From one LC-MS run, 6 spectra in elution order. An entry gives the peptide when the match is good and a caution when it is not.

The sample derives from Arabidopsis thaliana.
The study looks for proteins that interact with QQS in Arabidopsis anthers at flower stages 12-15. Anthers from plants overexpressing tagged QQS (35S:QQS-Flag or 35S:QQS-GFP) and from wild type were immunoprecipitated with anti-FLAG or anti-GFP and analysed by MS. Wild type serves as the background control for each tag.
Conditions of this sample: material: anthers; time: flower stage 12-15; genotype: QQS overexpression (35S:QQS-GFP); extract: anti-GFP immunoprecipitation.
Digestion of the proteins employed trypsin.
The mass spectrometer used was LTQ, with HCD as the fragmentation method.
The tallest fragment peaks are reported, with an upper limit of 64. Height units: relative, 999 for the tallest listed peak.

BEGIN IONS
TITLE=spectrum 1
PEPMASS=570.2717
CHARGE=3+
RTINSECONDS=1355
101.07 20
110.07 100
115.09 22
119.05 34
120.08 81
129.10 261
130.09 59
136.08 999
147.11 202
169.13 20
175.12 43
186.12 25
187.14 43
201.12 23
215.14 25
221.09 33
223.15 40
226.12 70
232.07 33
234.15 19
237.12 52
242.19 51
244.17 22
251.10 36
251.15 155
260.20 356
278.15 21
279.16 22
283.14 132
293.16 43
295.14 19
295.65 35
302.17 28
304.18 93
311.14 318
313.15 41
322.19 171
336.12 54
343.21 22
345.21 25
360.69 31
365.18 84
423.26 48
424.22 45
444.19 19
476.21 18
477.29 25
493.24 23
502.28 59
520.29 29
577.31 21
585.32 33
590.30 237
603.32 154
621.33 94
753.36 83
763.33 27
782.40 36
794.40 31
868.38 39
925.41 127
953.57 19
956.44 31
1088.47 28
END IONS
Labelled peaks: 136.08 imm. Y, 129.10 y1-H2O, 590.30 y5, 147.11 y1, 322.19 b3, 251.15 b2, 603.32 b6-H2O, 925.41 y8, 110.07 imm. H, 621.33 b6, 304.18 b3-H2O, 365.18 y3, 753.36 y6, 226.12 PQ internal, 502.28 b5-H2O, 130.09 y1-NH3, 336.12 YGD internal, 313.15 PQS internal, 223.15 a2, 868.38 y7, 295.65 y5++, 221.09 YG internal, 956.44 b9, 520.29 b5, 1088.47 y9, 302.17 b6-H2O++, 493.24 y4, 278.15 y2, 101.07 imm. Q, 444.19 PQSM internal, 295.14 PQS-H2O internal
Match: HLAPTTYGDYPQSMK
Match probability: 0.99
Close rivals: none close
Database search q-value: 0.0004; Precursor neutral mass: 1707.793 Da

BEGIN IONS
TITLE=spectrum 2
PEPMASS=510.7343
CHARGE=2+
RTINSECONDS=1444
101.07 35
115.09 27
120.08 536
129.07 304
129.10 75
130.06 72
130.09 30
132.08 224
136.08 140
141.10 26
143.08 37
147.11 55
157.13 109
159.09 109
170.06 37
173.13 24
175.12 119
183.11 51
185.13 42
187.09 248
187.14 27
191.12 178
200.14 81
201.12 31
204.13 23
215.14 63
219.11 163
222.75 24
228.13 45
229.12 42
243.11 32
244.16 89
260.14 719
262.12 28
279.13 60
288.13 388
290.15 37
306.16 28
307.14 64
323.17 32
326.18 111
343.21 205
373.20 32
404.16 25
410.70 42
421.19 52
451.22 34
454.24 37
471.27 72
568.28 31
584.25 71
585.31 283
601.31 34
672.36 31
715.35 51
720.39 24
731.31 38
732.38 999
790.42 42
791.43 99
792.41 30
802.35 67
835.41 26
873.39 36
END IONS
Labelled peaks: 120.08 imm. F, 191.12 a2, 219.11 b2, 136.08 imm. Y, 129.10 y1-H2O, 584.25 y4, 802.35 y6, 307.14 y2, 147.11 y1, 421.19 y3, 731.31 y5, 290.15 b3, 873.39 y7, 130.09 y1-NH3, 404.16 y3-NH3
Match: FAAFYNC(+57.02)K
Match probability: 0.98
Close rivals: none close
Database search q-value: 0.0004; Precursor neutral mass: 1019.454 Da

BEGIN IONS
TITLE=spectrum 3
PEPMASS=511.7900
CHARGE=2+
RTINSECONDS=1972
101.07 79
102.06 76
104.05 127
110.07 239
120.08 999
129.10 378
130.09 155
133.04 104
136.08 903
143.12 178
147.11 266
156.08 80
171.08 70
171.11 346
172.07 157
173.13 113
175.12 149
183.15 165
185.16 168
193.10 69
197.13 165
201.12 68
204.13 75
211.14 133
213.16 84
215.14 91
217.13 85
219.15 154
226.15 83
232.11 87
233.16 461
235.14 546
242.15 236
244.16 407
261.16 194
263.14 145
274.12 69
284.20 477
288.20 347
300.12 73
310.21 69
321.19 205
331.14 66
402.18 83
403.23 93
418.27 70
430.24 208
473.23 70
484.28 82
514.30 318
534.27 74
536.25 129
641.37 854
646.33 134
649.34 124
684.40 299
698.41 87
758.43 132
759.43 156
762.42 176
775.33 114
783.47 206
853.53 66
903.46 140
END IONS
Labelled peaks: 120.08 imm. F, 233.16 a2, 129.10 y1-H2O, 147.11 y1, 261.16 b2, 762.42 y7, 130.09 y1-NH3, 536.25 y5, 104.05 imm. M, 649.34 y6, 698.41 y7-CH4SO, 204.13 y2
Match: FILLAM(+15.99)NGK
Match probability: 0.80
Close rivals: none close
Precursor neutral mass: 1021.565 Da

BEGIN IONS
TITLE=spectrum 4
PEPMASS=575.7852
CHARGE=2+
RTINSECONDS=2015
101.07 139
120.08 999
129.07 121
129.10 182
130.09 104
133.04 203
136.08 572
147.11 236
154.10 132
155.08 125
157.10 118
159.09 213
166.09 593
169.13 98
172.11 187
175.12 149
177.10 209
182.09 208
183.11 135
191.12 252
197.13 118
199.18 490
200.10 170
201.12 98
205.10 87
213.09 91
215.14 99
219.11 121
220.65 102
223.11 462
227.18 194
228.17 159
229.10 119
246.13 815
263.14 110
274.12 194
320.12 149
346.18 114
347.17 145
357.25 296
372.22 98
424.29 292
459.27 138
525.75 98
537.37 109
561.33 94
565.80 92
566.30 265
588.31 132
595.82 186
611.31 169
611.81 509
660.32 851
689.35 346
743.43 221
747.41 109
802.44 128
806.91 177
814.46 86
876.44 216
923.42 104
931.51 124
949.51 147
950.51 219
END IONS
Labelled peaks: 120.08 imm. F, 246.13 a2, 357.25 y3, 147.11 y1, 876.44 y8, 133.04 a1, 274.12 b2, 129.10 y1-H2O, 320.12 DGF internal, 747.41 y7, 130.09 y1-NH3, 561.33 y5
Match: C(+57.02)LEADGFPIK isolated at M+1
Match probability: 0.70
Close rivals: none close
Precursor neutral mass: 1149.556 Da (M+1 peak)

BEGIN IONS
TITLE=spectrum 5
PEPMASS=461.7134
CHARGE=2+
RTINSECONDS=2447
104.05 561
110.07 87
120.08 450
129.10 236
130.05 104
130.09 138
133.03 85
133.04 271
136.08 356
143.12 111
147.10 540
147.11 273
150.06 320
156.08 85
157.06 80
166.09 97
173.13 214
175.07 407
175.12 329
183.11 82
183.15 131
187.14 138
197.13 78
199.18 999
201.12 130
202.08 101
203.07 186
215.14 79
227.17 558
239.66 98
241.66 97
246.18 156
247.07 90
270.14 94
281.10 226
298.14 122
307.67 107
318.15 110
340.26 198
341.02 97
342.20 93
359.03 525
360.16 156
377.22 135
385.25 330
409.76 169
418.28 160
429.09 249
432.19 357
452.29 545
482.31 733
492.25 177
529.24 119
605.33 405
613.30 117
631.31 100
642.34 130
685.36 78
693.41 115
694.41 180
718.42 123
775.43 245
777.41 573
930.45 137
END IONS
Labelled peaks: 104.05 imm. M, 432.19 b4, 150.06 y1, 281.10 y2, 529.24 b5, 318.15 b3
Match: M(+15.99)GINPIMM
Match probability: 0.80
Close rivals: none close
Precursor neutral mass: 921.412 Da

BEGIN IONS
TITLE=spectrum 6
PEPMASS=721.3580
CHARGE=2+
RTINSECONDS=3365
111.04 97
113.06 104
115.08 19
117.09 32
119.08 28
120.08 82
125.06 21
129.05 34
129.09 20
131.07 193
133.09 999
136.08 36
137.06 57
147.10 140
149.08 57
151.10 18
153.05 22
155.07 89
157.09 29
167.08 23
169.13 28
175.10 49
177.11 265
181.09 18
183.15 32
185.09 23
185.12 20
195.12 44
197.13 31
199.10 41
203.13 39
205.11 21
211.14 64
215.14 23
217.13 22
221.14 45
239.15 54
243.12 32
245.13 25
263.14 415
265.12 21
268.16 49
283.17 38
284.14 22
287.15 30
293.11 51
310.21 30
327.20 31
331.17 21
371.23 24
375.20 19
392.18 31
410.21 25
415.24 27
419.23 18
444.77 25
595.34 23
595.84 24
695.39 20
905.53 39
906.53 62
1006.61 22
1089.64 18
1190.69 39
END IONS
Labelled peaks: 263.14 y2, 120.08 imm. F, 293.11 b2, 136.08 imm. Y, 392.18 b3, 410.21 y3, 245.13 y2-H2O, 265.12 a2
Match: YEVMELPVAFPF
Match probability: 0.35
Close rivals: none close
Precursor neutral mass: 1440.701 Da